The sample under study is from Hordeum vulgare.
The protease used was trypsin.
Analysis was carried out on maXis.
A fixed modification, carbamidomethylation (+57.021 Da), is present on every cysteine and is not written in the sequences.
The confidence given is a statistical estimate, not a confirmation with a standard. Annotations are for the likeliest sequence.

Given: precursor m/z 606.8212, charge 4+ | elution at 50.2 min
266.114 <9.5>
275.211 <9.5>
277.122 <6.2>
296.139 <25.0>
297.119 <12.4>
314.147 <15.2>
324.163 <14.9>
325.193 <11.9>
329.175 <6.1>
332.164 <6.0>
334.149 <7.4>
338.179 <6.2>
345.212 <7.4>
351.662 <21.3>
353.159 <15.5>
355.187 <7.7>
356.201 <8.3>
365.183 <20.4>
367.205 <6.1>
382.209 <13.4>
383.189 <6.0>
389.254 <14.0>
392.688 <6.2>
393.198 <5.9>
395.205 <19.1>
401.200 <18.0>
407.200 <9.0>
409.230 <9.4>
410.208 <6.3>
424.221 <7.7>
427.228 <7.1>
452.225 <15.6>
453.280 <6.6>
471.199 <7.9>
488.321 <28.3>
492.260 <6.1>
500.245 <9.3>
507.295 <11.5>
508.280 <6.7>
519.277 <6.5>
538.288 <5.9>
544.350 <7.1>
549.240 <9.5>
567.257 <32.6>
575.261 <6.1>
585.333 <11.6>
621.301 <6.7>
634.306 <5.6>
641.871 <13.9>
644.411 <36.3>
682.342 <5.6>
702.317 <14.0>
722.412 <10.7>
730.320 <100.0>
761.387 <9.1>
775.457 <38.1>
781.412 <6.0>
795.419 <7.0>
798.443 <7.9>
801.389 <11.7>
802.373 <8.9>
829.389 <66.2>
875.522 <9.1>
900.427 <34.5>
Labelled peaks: y2 +KK = 275.211, y3 +N = 389.254, y4 +V = 488.321, y6 +GV = 644.411, y7 +M = 775.457, y11++ = 585.333, y12++ +I = 641.871, y15++ +ANQ = 798.443, b4 = 353.159, b5 +V = 452.225, b6 +D = 567.257, b7 +Y = 730.320, b8 +V = 829.389, b9 +A = 900.427, b6-H2O = 549.240, a8 = 801.389, GTH internal = 296.139, ANQ internal = 314.147, GTHV internal = 395.205
Putative peptide: GGTHVDYVANQIASHVMGVVNKK
Certainty: near certain
Modified residues: none
Intensity explained: 56%
Bonds covered: 13 of 22
Organism: Hordeum vulgare
Observed mass: 2423.256 Da
Stretches of unproven order: G1-H4, N10-Q11, A13-V16, G18-V19